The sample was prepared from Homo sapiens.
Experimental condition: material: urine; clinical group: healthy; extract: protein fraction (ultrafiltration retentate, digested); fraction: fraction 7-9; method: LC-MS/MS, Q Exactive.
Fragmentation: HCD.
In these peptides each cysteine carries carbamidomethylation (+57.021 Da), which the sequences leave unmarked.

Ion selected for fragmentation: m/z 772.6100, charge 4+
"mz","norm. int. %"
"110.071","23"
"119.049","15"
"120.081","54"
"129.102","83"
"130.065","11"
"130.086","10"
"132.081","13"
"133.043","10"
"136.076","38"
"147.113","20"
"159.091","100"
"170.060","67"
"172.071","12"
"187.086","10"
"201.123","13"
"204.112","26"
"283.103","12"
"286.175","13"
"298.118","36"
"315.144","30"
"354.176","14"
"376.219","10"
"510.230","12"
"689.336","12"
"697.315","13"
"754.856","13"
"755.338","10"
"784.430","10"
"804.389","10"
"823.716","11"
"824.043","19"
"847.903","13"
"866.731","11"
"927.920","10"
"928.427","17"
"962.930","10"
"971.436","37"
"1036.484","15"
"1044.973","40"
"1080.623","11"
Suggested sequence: (ac)-SRWQEGNVFSCSVMHEALHNHYTQK
Estimated confidence: high
Mods: acetylation on the N-terminus
Monoisotopic mass: 3086.3876 Da
Mass error: +7.6 ppm
Bonds covered: 9 of 24
Protein's organism: Homo sapiens
Annotation: 110.071 (immonium H) | 120.081 (immonium F) | 129.102 (y1-H2O) | 130.086 (y1-NH3) | 133.043 (immonium C(cam)) | 136.076 (immonium Y) | 147.113 (y1) | 159.091 (immonium W) | 172.071 (internal-GN) | 315.144 (internal-WQ) | 376.219 (y3) | 689.336 (y11^2) | 754.856 (y12^2) | 804.389 (y13^2) | 847.903 (y14^2) | 927.920 (y15^2) | 928.427 (y15^2 M+1) | 962.930 (y16-NH3^2) | 971.436 (y16^2) | 1044.973 (y17^2)